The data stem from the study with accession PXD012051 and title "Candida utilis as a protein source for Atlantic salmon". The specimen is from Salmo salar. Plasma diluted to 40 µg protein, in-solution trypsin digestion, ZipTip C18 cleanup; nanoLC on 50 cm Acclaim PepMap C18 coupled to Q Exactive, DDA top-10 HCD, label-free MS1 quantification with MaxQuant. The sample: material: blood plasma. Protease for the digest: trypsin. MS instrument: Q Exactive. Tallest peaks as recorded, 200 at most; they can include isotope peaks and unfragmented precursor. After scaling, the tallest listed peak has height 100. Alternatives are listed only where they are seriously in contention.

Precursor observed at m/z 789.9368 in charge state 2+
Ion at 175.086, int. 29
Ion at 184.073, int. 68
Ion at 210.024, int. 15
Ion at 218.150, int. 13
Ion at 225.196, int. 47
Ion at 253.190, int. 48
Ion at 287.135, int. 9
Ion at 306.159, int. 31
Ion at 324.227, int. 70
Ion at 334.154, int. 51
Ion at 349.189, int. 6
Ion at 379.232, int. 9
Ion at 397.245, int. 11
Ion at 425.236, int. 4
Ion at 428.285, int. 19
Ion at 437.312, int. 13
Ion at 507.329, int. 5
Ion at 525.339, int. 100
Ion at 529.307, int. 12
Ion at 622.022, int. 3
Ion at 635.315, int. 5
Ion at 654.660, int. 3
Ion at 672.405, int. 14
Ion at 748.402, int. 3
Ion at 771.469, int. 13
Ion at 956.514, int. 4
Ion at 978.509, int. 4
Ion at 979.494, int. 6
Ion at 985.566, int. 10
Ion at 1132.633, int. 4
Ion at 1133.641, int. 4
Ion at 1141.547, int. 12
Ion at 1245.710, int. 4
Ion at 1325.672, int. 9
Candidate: FWLFDVVFPPIAK (confidence 0.99)
Chemical formula: C83H115N15O16 | Calculated mass: 1577.8646 Da | Precursor error: -3.5 ppm | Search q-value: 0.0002 | Protein match: Phosphatidylcholine-sterol acyltransferase (LOC106573639, A0A1S3MNF3) | Location: 23-35 | Protein's organism: Salmo salar | Precursor neutral mass: 1577.859 Da | Cleavage: one end was not made by the enzyme | Order taken from the database: F1-W2, D5-V6, P10-I11, A12-K13
Fragment matches: 218.150 (y2), 306.159 (a2), 334.154 (b2), 379.232 (int. PPIA), 428.285 (y4), 525.339 (y5), 672.405 (y6), 771.469 (y7), 985.566 (y9), 1132.633 (y10), 1133.641 (y10 iso1), 1245.710 (y11)